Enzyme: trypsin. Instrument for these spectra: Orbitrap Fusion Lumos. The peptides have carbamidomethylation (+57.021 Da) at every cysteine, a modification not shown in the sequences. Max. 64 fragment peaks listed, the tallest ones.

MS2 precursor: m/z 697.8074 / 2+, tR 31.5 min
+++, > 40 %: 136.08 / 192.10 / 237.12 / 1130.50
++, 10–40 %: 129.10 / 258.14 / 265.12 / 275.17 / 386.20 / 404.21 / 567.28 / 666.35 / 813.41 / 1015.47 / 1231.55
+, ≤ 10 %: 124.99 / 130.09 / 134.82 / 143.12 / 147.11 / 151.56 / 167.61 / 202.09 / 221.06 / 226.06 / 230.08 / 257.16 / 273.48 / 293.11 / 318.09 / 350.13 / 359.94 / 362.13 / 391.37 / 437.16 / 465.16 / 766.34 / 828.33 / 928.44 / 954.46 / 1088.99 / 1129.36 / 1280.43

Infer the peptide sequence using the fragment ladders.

For precursor m/z 697.8074 and charge 2+: neutral mass 1393.600 Da.

y ladder as read from the C-terminus, with water plus a proton (19.018) as the base:
y1 147.11: +128.09 = K
y2 275.17: +128.06 = Q
y3 404.21: +129.04 = E
y4 567.28: +163.07 = Y
y5 666.35: +99.07 = V
y6 813.41: +147.06 = F
y7 928.44: +115.03 = D
y8 1015.47: +87.03 = S
y9 1130.50: +115.03 = D
y10 1231.55: +101.05 = T
From the last y ion to the intact peptide (MH+): 163.06 = Y

Start at 1.007 (a proton) and follow the b series from the N-terminus:
b2 265.12: +264.11 = possibly T + Y (order not shown)
b(n) 828.33: +563.21 = unidentified residues

The peptide YTDSDFVYEQK is the match, with a theoretical mass of 1393.604 Da.

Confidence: 99%
Interpreted peaks: 129.10 = y1-H2O, 130.09 = y1-NH3, 136.08 = immonium Y, 147.11 = y1, 237.12 = a2, 257.16 = y2-H2O, 258.14 = y2-NH3, 265.12 = b2, 275.17 = y2, 293.11 = int(YE), 318.09 = int(DSD), 350.13 = int(SDF), 362.13 = b3-H2O, 386.20 = y3-H2O, 404.21 = y3, 465.16 = int(DSDF), 567.28 = y4, 666.35 = y5, 813.41 = y6, 828.33 = b7, 928.44 = y7, 1015.47 = y8, 1130.50 = y9, 1231.55 = y10